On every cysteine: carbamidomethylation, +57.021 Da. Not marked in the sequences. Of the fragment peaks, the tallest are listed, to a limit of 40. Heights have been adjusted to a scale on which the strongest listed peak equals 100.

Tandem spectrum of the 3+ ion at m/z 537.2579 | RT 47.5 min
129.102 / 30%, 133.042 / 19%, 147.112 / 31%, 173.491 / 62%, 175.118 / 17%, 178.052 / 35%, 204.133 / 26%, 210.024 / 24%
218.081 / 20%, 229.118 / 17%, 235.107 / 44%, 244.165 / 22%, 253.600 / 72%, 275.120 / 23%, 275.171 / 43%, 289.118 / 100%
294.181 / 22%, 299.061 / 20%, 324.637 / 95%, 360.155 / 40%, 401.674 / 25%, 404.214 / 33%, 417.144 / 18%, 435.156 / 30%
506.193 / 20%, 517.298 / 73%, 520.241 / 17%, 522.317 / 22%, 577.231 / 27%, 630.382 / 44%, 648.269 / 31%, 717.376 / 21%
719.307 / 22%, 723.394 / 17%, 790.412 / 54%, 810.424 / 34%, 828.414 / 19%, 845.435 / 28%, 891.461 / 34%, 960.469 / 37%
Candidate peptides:
1. HCHAAAATCILEAGK: 0.99
Mods: only the fixed ones; Mass error: +1.1 ppm; Intensity explained: 65%; Bond coverage: 12 of 14; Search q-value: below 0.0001; Protein match: COMM domain-containing protein 3 (Commd3, Q63829); Residues: 61-75; Taxon: Mus musculus; Neutral mass: 1608.752 Da
Annotated peaks: {"y(1)-H2O": 129.102, "immonium C(cam)": 133.042, "y(1)": 147.112, "y(2)": 204.133, "b(3)^2": 218.081, "b(4)^2": 253.600, "y(3)": 275.171, "b(5)^2": 289.118, "b(6)^2": 324.637, "b(7)^2": 360.155, "b(8)-H2O^2": 401.674, "y(4)": 404.214, "b(3)-H2O": 417.144, "b(3)": 435.156, "b(4)": 506.193, "y(5)": 517.298, "b(5)": 577.231, "y(6)": 630.382, "b(6)": 648.269, "b(7)": 719.307, "y(7)": 790.412, "y(8)": 891.461}

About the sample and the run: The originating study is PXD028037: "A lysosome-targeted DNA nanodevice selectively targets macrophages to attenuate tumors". The analysed material came from Mus musculus. Cells lysed in 4% sodium deoxycholate, reduced with DTT, alkylated with iodoacetamide, trypsin digested overnight, SDC removed by TFA precipitation, desalted on Oasis HLB µElution plate; LC-MS/MS on Orbitrap Fusion Lumos. Digestion of the proteins employed trypsin. Instrument: Orbitrap Fusion Lumos; fragmentation: HCD.